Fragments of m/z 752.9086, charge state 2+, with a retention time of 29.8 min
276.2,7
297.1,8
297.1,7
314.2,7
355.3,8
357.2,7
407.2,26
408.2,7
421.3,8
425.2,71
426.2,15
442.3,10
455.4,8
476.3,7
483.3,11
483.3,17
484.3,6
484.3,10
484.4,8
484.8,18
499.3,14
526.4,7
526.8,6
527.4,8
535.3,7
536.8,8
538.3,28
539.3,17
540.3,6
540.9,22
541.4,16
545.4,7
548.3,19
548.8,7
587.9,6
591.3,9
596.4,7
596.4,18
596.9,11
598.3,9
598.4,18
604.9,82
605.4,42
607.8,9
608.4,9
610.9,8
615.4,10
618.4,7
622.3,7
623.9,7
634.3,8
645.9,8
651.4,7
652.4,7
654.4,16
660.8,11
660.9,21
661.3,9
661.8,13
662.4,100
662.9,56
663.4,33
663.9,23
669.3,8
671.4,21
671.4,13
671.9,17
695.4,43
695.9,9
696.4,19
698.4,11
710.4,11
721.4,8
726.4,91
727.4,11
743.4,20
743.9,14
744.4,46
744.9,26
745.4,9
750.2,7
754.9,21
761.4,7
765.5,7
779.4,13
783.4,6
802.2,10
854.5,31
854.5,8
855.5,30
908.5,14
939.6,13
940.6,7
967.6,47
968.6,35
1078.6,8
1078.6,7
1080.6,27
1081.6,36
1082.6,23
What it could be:
1. DVARGVQKILQDY [0.99]
PTMs: none
Formula: C66H109N19O21
Precursor error: -1.3 ppm
Bond coverage: 11 of 12
Source protein: ATP synthase F(1) complex subunit beta, mitochondrial (ATP5F1B, P06576)
Position in protein: 419-431
Order not fixed by the main ion series: A3-R4
Assignments:
297.1	y(2)
407.2	y(3)-H2O
425.2	y(3)
426.2	y(3) 13C
442.3	b(4)
499.3	b(5)
538.3	y(4)
598.4	b(6)
604.9	b(11)++
634.3	y(5)-NH3
645.9	y(11)++
651.4	y(5)
662.4	b(12)++
695.4	y(12)++
698.4	a(7)
726.4	b(7)
727.4	b(7) 13C
743.9	prec-H2O++
761.4	y(6)-H2O
779.4	y(6)
854.5	b(8)
967.6	b(9)
968.6	b(9) 13C
1080.6	b(10)

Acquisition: The sample was taken from Homo sapiens. The sample: material: neural retina; clinical group: healthy (no visual impairment). Proteins were cut into peptides with chymotrypsin. These spectra were measured on timsTOF Pro 2. Fragments were measured at unit resolution, so match them within 0.5 m/z.